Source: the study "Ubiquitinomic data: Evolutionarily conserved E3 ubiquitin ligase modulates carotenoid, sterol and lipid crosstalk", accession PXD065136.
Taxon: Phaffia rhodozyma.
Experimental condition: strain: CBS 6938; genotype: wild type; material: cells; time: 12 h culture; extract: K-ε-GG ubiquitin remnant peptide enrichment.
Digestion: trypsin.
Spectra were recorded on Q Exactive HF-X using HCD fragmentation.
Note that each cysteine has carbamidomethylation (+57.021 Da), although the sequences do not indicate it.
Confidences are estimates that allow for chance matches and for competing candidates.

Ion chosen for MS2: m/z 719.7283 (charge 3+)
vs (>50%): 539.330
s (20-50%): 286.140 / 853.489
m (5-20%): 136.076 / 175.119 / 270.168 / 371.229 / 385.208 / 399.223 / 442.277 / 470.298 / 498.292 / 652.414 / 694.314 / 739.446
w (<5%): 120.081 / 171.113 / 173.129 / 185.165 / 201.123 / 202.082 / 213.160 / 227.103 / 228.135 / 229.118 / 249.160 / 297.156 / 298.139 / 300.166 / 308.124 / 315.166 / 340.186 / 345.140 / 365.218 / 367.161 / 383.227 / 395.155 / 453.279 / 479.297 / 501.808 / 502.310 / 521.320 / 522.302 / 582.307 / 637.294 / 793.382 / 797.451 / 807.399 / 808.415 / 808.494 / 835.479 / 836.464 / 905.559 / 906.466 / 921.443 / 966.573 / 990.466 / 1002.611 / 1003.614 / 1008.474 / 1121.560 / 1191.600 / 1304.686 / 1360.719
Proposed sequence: LGDLVGK[GG]SSGYINSLPPAVR - 99%
Mods: a diglycine remnant of ubiquitin on K7
Monoisotopic mass: 2156.1590 Da
Precursor mass error: +1.9 ppm
Explained intensity: 82%
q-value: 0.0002
Protein's organism: Phaffia rhodozyma
Measured neutral mass: 2156.163 Da
Stretches of unproven order: L1-G2, G6-K7, S8-Y11, P17-V19
Peak annotations:
- Y immonium, 136.08
- b2, 171.11
- int SL-CO, 173.13
- y1, 175.12
- int LV-CO, 185.17
- int SL, 201.12
- int NS, 202.08
- int LV, 213.16
- int IN, 228.14
- int DL, 229.12
- y5(2+), 270.17
- b3, 286.14
- int INS-H2O, 297.16
- int GK[GG], 300.17
- int SGY, 308.12
- int INS, 315.17
- int PPAV, 365.22
- a4, 371.23
- int GDLV, 385.21
- int SSGY, 395.16
- b4, 399.22
- y4, 442.28
- a5, 470.30
- b5, 498.29
- y5-NH3, 522.30
- y5, 539.33
- y6, 652.41
- y7, 739.45
- b7, 797.45
- y8-H2O, 835.48
- y8-NH3, 836.46
- y8, 853.49
- y9, 966.57
- b11, 1191.60
- b12, 1304.69
- y13, 1360.72